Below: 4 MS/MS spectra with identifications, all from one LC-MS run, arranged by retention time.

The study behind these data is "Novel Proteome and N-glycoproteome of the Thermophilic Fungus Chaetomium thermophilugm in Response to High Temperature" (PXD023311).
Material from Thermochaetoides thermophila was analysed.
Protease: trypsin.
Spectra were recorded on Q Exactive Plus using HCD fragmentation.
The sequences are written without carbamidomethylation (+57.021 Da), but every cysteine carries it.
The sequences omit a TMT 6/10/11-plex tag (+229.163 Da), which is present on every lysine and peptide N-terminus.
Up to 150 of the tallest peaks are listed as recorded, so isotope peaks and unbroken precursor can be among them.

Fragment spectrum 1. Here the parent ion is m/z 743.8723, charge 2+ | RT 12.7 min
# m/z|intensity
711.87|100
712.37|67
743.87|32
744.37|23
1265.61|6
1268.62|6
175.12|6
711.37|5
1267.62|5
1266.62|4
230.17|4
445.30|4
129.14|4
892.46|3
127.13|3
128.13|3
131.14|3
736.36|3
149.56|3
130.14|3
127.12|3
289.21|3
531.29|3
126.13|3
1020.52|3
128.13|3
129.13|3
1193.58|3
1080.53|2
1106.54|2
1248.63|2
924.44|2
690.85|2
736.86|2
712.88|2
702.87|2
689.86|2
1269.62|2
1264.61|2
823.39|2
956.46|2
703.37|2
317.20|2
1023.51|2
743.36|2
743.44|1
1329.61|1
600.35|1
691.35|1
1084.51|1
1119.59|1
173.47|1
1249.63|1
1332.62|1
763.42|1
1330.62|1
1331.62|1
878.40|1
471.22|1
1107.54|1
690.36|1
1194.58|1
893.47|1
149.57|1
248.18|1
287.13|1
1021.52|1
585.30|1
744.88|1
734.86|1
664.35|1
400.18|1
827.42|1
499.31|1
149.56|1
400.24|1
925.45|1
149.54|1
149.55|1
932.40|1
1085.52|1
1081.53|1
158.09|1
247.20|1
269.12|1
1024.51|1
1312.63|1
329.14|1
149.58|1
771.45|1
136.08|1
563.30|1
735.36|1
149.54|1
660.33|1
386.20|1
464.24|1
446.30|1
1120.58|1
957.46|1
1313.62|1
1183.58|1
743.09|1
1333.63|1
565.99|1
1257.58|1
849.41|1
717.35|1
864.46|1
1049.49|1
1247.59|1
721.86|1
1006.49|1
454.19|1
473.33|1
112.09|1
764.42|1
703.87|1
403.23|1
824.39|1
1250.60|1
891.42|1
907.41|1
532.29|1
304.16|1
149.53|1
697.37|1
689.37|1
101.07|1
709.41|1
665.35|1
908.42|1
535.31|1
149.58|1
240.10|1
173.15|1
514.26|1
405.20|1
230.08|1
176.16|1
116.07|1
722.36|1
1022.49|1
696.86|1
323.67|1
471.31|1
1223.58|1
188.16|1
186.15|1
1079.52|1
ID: SM[Oxidation]VTYEQVER
Est. probability: 90%
Calculated monoisotopic mass: 1485.7336 Da
Species: Chaetomium thermophilum
Precursor neutral mass: 1485.730 Da
Residues the ladder does not order: none
Ions assigned: 101.07 is imm. Q | 112.09 is imm. R-NH3 | 126.13 is reporter ion | 127.12 is reporter ion | 127.13 is reporter ion | 128.13 is reporter ion | 128.13 is reporter ion | 129.13 is reporter ion | 129.14 is reporter ion | 130.14 is reporter ion | 131.14 is reporter ion | 136.08 is imm. Y | 158.09 is y1-NH3 | 175.12 is y1 | 230.17 is tag ion | 287.13 is y2-NH3 | 289.21 is a1 | 304.16 is y2 | 317.20 is b1 | 386.20 is y3-NH3 | 400.24 is b2-CH4SO | 403.23 is y3 | 464.24 is b2 | 499.31 is b3-CH4SO | 514.26 is y4-NH3 | 531.29 is y4 | 532.29 is y4 M+1 | 535.31 is a3 | 563.30 is b3 | 600.35 is b4-CH4SO | 660.33 is y5 | 664.35 is b4 | 665.35 is b4 M+1 | 711.87 is precursor-CH4SO²⁺ | 712.37 is precursor-CH4SO²⁺ M+1 | 712.88 is precursor-CH4SO²⁺ M+2 | 734.86 is precursor-H2O²⁺ | 735.36 is precursor-H2O²⁺ M+1 | 743.87 is precursor²⁺ | 744.37 is precursor²⁺ M+1 | 744.88 is precursor²⁺ M+2 | 763.42 is b5-CH4SO | 764.42 is b5-CH4SO M+1 | 823.39 is y6 | 824.39 is y6 M+1 | 827.42 is b5 | 892.46 is b6-CH4SO | 893.47 is b6-CH4SO M+1 | 907.41 is y7-NH3 | 908.42 is y7-NH3 M+1 | 924.44 is y7 | 925.45 is y7 M+1 | 956.46 is b6 | 957.46 is b6 M+1 | 1006.49 is y8-NH3 | 1020.52 is b7-CH4SO | 1021.52 is b7-CH4SO M+1 | 1023.51 is y8 | 1024.51 is y8 M+1 | 1084.51 is b7 | 1085.52 is b7 M+1 | 1106.54 is y9-CH4SO | 1107.54 is y9-CH4SO M+1 | 1119.59 is b8-CH4SO | 1120.58 is b8-CH4SO M+1 | 1183.58 is b8 | 1248.63 is b9-CH4SO | 1249.63 is b9-CH4SO M+1 | 1312.63 is b9

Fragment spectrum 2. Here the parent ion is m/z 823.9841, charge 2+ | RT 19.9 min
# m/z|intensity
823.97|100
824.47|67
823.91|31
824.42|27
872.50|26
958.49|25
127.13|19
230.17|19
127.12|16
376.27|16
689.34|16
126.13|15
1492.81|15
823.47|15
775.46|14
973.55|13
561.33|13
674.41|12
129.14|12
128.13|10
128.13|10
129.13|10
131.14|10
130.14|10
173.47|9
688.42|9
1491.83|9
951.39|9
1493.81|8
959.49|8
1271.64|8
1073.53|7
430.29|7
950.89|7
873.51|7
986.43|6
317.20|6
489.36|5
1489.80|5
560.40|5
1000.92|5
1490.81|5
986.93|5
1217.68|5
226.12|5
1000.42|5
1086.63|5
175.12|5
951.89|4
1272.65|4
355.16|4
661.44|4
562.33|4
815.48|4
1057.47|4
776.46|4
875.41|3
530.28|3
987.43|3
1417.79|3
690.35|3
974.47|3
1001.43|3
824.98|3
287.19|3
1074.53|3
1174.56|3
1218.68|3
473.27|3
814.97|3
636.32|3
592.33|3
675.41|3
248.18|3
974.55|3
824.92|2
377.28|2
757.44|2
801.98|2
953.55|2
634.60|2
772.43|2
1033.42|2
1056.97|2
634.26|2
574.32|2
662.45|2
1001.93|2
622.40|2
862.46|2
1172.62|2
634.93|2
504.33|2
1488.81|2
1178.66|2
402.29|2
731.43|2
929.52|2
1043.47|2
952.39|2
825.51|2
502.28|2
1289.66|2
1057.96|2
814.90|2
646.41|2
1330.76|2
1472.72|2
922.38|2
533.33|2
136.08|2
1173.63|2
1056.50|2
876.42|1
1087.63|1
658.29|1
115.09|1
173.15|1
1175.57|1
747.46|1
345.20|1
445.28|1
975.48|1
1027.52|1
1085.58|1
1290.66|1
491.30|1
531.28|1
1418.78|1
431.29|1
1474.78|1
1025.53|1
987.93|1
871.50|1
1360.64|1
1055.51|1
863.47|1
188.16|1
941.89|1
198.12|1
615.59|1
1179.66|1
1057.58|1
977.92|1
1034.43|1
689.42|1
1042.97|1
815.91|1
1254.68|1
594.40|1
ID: SIMITPSPSQK
Est. probability: 90%
Calculated monoisotopic mass: 1645.9479 Da
Species: Chaetomium thermophilum
Precursor neutral mass: 1645.954 Da
Residues the ladder does not order: P8-S9
Ions assigned: 126.13 is reporter ion | 127.12 is reporter ion | 127.13 is reporter ion | 128.13 is reporter ion | 128.13 is reporter ion | 129.13 is reporter ion | 129.14 is reporter ion | 130.14 is reporter ion | 131.14 is reporter ion | 230.17 is tag ion | 317.20 is b1 | 376.27 is y1 | 377.28 is y1 M+1 | 402.29 is a2 | 430.29 is b2 | 431.29 is b2 M+1 | 504.33 is y2 | 533.33 is a3 | 561.33 is b3 | 562.33 is b3 M+1 | 646.41 is a4 | 674.41 is b4 | 675.41 is b4 M+1 | 688.42 is y4 | 689.42 is y4 M+1 | 747.46 is a5 | 757.44 is b5-H2O | 775.46 is b5 | 776.46 is b5 M+1 | 814.97 is precursor-H2O²⁺ | 872.50 is b6 | 873.51 is b6 M+1 | 973.55 is y7 | 974.55 is y7 M+1 | 1086.63 is y8 | 1087.63 is y8 M+1 | 1217.68 is y9 | 1218.68 is y9 M+1 | 1330.76 is y10

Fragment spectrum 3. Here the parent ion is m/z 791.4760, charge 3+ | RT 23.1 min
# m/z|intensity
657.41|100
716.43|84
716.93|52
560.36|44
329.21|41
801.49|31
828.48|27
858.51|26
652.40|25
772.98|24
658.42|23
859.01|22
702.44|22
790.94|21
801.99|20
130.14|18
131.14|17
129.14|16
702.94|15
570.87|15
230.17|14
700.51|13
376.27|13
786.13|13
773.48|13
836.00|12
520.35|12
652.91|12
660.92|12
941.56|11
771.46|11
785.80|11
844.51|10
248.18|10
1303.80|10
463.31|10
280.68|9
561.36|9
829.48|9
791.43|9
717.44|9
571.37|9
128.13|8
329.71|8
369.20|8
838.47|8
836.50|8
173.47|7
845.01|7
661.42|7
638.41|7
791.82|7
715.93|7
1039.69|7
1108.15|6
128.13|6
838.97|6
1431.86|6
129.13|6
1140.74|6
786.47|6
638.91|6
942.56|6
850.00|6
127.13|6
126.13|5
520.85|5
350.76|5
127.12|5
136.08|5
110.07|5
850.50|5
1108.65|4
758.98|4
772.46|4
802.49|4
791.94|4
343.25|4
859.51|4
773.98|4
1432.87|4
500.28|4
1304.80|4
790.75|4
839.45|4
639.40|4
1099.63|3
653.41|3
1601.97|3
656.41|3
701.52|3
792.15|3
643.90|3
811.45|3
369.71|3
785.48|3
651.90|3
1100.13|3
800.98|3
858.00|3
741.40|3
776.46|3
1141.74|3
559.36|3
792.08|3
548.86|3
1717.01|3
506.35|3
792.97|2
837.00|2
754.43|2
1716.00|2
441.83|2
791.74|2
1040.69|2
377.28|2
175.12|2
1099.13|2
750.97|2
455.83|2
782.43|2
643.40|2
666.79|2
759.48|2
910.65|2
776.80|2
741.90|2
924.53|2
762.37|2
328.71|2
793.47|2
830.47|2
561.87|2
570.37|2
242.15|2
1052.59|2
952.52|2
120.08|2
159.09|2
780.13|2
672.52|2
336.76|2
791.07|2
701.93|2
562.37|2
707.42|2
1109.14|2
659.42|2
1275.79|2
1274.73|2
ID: LKPLETYQLGNPPSK
Est. probability: 99%
Calculated monoisotopic mass: 2371.4084 Da
Species: Chaetomium thermophilum
Precursor neutral mass: 2371.406 Da
Residues the ladder does not order: P3-L4
Ions assigned: 126.13 is reporter ion | 127.12 is reporter ion | 127.13 is reporter ion | 128.13 is reporter ion | 128.13 is reporter ion | 129.13 is reporter ion | 129.14 is reporter ion | 130.14 is reporter ion | 131.14 is reporter ion | 136.08 is imm. Y | 230.17 is tag ion | 242.15 is internal-QL | 280.68 is y3²⁺ | 329.21 is y4²⁺ | 329.71 is y4²⁺ M+1 | 343.25 is b1 | 350.76 is b2²⁺ | 376.27 is y1 | 377.28 is y1 M+1 | 455.83 is b4²⁺ | 463.31 is y2 | 520.35 is b5²⁺ | 520.85 is b5²⁺ M+1 | 560.36 is y3 | 561.36 is y3 M+1 | 562.37 is y3 M+2 | 570.87 is b6²⁺ | 571.37 is b6²⁺ M+1 | 639.40 is y4-H2O | 643.40 is b7-H2O²⁺ | 643.90 is b7-H2O²⁺ M+1 | 652.40 is b7²⁺ | 652.91 is b7²⁺ M+1 | 653.41 is b7²⁺ M+2 | 657.41 is y4 | 658.42 is y4 M+1 | 659.42 is y4 M+2 | 672.52 is a2 | 700.51 is b2 | 701.52 is b2 M+1 | 707.42 is b8-H2O²⁺ | 716.43 is b8²⁺ | 716.93 is b8²⁺ M+1 | 717.44 is b8²⁺ M+2 | 754.43 is y5-NH3 | 771.46 is y5 | 772.46 is y5 M+1 | 772.98 is b9²⁺ | 773.48 is b9²⁺ M+1 | 773.98 is b9²⁺ M+2 | 785.48 is precursor-H2O³⁺ | 785.80 is precursor-NH3³⁺ | 786.13 is precursor-NH3³⁺ M+1 | 786.47 is precursor-NH3³⁺ M+2 | 801.49 is b10²⁺ | 801.99 is b10²⁺ M+1 | 802.49 is b10²⁺ M+2 | 811.45 is y6-NH3 | 828.48 is y6 | 829.48 is y6 M+1 | 850.00 is b11-NH3²⁺ | 850.50 is b11-NH3²⁺ M+1 | 858.51 is b11²⁺ | 859.01 is b11²⁺ M+1 | 859.51 is b11²⁺ M+2 | 910.65 is b4 | 924.53 is y7-NH3 | 941.56 is y7 | 942.56 is y7 M+1 | 1039.69 is b5 | 1040.69 is b5 M+1 | 1052.59 is y8-NH3 | 1140.74 is b6 | 1141.74 is b6 M+1 | 1303.80 is b7 | 1304.80 is b7 M+1 | 1431.86 is b8 | 1432.87 is b8 M+1 | 1601.97 is b10 | 1716.00 is b11 | 1717.01 is b11 M+1

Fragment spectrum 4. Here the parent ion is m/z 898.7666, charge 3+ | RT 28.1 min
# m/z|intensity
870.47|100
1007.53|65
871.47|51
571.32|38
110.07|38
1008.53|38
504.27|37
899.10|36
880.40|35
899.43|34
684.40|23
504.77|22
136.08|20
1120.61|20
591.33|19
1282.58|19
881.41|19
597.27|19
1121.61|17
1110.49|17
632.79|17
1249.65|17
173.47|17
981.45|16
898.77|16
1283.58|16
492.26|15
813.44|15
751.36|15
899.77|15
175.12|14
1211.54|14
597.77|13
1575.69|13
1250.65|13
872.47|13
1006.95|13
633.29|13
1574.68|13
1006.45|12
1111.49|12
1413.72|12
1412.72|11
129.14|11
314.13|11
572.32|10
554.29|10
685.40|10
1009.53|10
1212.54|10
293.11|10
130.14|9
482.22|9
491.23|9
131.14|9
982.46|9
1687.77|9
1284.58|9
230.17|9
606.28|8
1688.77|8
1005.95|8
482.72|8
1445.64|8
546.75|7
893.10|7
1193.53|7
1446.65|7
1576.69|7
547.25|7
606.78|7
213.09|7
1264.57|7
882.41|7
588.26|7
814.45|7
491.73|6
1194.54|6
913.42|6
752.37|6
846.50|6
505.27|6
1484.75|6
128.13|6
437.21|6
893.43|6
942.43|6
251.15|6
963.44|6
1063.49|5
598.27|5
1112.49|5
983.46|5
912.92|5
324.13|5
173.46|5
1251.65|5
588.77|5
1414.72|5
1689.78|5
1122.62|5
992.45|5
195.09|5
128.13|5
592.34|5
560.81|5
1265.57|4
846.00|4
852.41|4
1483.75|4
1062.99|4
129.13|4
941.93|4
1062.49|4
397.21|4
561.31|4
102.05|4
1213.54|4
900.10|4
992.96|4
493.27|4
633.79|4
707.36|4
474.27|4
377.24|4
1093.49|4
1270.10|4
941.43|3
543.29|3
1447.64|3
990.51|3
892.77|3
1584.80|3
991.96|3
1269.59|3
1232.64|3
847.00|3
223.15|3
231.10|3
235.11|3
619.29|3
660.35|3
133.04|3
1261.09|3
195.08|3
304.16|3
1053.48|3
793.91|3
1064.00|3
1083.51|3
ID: FDVCETETAYELHGELPGLER
Est. probability: 99%
Calculated monoisotopic mass: 2693.2846 Da
Species: Chaetomium thermophilum
Precursor neutral mass: 2693.278 Da
Residues the ladder does not order: G18-L19
Ions assigned: 102.05 is imm. E | 110.07 is imm. H | 128.13 is reporter ion | 128.13 is reporter ion | 129.13 is reporter ion | 129.14 is reporter ion | 130.14 is reporter ion | 131.14 is reporter ion | 133.04 is imm. C(cam) | 136.08 is imm. Y | 175.12 is y1 | 195.09 is internal-HG | 213.09 is internal-ET-H2O | 223.15 is internal-LH-CO | 230.17 is tag ion | 231.10 is internal-ET | 235.11 is internal-AY | 251.15 is internal-LH | 293.11 is internal-YE | 304.16 is y2 | 324.13 is internal-HGE | 377.24 is b1 | 397.21 is internal-GELP | 437.21 is internal-ELHG | 474.27 is y4 | 492.26 is b2 | 493.27 is b2 M+1 | 504.27 is y9²⁺ | 504.77 is y9²⁺ M+1 | 505.27 is y9²⁺ M+2 | 554.29 is y5-NH3 | 560.81 is y10²⁺ | 561.31 is y10²⁺ M+1 | 571.32 is y5 | 572.32 is y5 M+1 | 591.33 is b3 | 592.34 is b3 M+1 | 684.40 is y6 | 685.40 is y6 M+1 | 751.36 is b4 | 752.37 is b4 M+1 | 813.44 is y7 | 814.45 is y7 M+1 | 852.41 is a5 | 870.47 is y8 | 871.47 is y8 M+1 | 872.47 is y8 M+2 | 880.40 is b5 | 881.41 is b5 M+1 | 882.41 is b5 M+2 | 892.77 is precursor-H2O³⁺ | 893.10 is precursor-NH3³⁺ | 893.43 is precursor-NH3³⁺ M+1 | 898.77 is precursor³⁺ | 899.10 is precursor³⁺ M+1 | 899.43 is precursor³⁺ M+2 | 899.77 is precursor³⁺ M+3 | 912.92 is b13²⁺ | 913.42 is b13²⁺ M+1 | 941.43 is b14²⁺ | 941.93 is b14²⁺ M+1 | 942.43 is b14²⁺ M+2 | 963.44 is b6-H2O | 981.45 is b6 | 982.46 is b6 M+1 | 983.46 is b6 M+2 | 1005.95 is b15²⁺ | 1006.45 is b15²⁺ M+1 | 1006.95 is b15²⁺ M+2 | 1007.53 is y9 | 1008.53 is y9 M+1 | 1009.53 is y9 M+2 | 1053.48 is b16-H2O²⁺ | 1062.49 is b16²⁺ | 1062.99 is b16²⁺ M+1 | 1063.49 is b16²⁺ M+2 | 1064.00 is b16²⁺ M+3 | 1110.49 is b7 | 1111.49 is b7 M+1 | 1112.49 is b7 M+2 | 1120.61 is y10 | 1121.61 is y10 M+1 | 1122.62 is y10 M+2 | 1193.53 is b8-H2O | 1194.54 is b8-H2O M+1 | 1211.54 is b8 | 1212.54 is b8 M+1 | 1213.54 is b8 M+2 | 1249.65 is y11 | 1250.65 is y11 M+1 | 1251.65 is y11 M+2 | 1264.57 is b9-H2O | 1265.57 is b9-H2O M+1 | 1282.58 is b9 | 1283.58 is b9 M+1 | 1284.58 is b9 M+2 | 1412.72 is y12 | 1413.72 is y12 M+1 | 1414.72 is y12 M+2 | 1445.64 is b10 | 1446.65 is b10 M+1 | 1447.64 is b10 M+2 | 1483.75 is y13 | 1484.75 is y13 M+1 | 1574.68 is b11 | 1575.69 is b11 M+1 | 1576.69 is b11 M+2 | 1584.80 is y14 | 1687.77 is b12 | 1688.77 is b12 M+1 | 1689.78 is b12 M+2